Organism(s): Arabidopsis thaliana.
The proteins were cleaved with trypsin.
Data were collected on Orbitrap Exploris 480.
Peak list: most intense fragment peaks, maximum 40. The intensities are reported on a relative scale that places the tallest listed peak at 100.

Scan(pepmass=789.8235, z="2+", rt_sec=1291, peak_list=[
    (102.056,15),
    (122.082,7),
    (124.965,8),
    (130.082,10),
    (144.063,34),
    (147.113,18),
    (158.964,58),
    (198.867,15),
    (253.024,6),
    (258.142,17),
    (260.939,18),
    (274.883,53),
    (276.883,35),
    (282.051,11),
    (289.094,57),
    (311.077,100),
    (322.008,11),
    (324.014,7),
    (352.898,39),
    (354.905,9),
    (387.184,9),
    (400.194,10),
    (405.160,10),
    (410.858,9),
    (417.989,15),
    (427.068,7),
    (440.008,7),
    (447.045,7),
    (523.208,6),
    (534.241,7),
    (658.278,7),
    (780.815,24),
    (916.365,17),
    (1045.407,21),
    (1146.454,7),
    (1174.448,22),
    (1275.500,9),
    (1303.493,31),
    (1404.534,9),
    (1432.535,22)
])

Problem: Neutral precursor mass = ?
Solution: Mass (neutral) 1577.632 Da, computed as (m/z − 1.00728) × 2.

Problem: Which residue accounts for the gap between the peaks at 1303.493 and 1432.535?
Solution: The spacing comes out at 129.042. That corresponds to glutamate (E), residue mass 129.043.

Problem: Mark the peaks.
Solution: {"E immonium": 102.056, "y1": 147.113, "y2-H2O": 258.142, "y3-H2O": 387.184, "b3": 400.194, "b8^2+": 523.208, "y4": 534.241, "b5": 658.278, "precursor-H2O^2+": 780.815, "b7": 916.365, "b8": 1045.407, "a9": 1146.454, "b9": 1174.448, "a10": 1275.500, "b10": 1303.493, "y11-H2O": 1404.534, "b11": 1432.535}

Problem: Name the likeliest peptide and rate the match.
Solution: RQDEEEEEEEEK
Match probability: 0.99
Not ruled out: none in contention

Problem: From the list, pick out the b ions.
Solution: b3, b5, b7, b8, b9, b10 and b11.

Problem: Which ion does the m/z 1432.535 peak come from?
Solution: The ion b11 gives the peak at m/z 1432.535; it corresponds to the first 11 residues (RQDEEEEEEEE), charge 1+.

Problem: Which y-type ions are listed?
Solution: y1 and y4.